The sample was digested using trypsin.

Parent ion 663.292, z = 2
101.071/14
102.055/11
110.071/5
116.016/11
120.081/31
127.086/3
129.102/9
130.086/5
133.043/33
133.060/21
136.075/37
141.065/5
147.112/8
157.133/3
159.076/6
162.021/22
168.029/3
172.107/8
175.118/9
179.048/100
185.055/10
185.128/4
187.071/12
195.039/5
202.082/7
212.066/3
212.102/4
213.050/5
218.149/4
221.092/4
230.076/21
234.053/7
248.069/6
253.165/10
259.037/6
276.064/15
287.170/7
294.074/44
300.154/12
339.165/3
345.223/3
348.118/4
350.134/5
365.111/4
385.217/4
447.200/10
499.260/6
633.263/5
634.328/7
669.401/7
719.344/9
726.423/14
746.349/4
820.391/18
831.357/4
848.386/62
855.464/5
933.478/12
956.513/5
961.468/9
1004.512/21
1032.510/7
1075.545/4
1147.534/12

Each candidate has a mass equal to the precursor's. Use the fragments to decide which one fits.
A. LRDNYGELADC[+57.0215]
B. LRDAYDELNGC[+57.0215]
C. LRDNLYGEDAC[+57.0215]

LRDNYGELADC[+57.0215] (A).

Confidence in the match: 0.99
Assigned peaks: y1 +C[+57.0215] at 179.048; y2 +D at 294.074; y3 +A at 365.111; b3 +LRD at 385.217; b4 +N at 499.260; b6 +YG at 719.344; b7 +E at 848.386; b8 +L at 961.468; b9 +A at 1032.510; b10 +D at 1147.534; y2-H2O at 276.064; b2-NH3 at 253.165; b7-NH3 at 831.357; a7 at 820.391; a8 at 933.478; a9 at 1004.512; int LA-CO at 157.133; int GE-CO at 159.076; int LA at 185.128; int GE at 187.071; int DN-CO at 202.082; int YG at 221.092; int DN at 230.076; int GEL at 300.154; int YGE at 350.134; imm(E) at 102.055; imm(C(cam)) at 133.043; imm(Y) at 136.075